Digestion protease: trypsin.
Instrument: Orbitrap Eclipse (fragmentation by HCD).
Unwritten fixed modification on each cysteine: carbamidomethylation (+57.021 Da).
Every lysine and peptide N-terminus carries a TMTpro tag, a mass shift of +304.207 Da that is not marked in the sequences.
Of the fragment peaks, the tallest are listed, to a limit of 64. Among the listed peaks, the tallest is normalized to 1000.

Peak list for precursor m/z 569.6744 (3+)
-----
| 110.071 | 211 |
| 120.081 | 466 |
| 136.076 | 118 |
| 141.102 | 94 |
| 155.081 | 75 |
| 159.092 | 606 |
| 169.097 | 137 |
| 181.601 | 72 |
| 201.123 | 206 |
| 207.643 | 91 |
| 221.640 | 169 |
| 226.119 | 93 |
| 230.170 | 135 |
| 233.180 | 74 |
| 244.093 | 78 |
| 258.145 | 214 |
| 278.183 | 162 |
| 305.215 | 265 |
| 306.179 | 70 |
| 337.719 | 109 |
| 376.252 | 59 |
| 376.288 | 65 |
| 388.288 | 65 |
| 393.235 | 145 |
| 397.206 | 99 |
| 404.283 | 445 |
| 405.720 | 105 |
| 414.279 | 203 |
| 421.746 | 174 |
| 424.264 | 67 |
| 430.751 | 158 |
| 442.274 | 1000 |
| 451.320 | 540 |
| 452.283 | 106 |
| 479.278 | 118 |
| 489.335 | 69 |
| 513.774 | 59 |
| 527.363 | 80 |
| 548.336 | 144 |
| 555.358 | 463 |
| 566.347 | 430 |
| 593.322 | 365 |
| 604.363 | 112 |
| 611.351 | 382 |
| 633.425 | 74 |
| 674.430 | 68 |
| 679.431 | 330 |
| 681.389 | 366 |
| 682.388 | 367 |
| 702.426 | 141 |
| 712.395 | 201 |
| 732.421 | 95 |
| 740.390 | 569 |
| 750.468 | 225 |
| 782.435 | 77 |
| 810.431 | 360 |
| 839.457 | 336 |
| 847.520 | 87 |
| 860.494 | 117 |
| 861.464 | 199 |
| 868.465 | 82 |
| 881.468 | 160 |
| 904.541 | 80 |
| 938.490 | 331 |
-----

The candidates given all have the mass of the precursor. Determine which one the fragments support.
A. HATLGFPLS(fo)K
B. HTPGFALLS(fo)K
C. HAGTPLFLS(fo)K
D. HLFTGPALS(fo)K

Candidate D, HLFTGPALS(fo)K.

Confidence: fairly high, 90%
Fragment annotation:
ion	m/z
immonium H	110.071
immonium F	120.081
internal PA-CO	141.102
internal GP	155.081
internal PA	169.097
b1²⁺	221.640
internal GPA	226.119
b2²⁺	278.183
intact tag	305.215
b4-H2O²⁺	393.235
internal PALS(fo)	397.206
a1	414.279
b5-H2O²⁺	421.746
y5²⁺	424.264
b5²⁺	430.751
b1	442.274
y1	451.320
b6²⁺	479.278
a2	527.363
y2-H2O	548.336
b2	555.358
y2	566.347
a3	674.430
y3	679.431
b3	702.426
y4	750.468
y5	847.520
b5	860.494
y6	904.541